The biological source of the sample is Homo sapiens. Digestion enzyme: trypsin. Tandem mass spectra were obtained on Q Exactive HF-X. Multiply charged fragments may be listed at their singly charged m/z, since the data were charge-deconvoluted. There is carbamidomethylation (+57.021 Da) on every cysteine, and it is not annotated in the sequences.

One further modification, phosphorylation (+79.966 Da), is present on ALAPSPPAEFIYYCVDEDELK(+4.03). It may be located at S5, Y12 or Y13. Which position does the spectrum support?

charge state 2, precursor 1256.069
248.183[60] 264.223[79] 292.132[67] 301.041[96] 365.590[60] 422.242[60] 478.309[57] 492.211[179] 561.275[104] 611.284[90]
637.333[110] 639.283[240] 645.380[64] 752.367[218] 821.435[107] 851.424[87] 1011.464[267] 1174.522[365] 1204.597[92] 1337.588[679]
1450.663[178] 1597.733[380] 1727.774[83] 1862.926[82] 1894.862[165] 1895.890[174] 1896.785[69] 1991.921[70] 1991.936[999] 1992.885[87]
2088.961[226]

y10 at 1337.588, y11 at 1450.663 and y12 at 1597.733 will fit S5 but will not fit Y12. Supporting ion data: y9 at 1174.522, y10 at 1337.588 and y12 at 1597.733. Fit: S5, not Y13. The modification lies on S5, hence ALAPS(+79.97)PPAEFIYYCVDEDELK(+4.03).

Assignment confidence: very high
Fragment assignments: y2 (264.22); y5 (637.33); y6 (752.37); y7 (851.42); y8 (1011.46); y9 (1174.52); y10 (1337.59); y11 (1450.66); y12 (1597.73); y15 (1894.86); y16 (1991.92); b5-H3PO4 (422.24)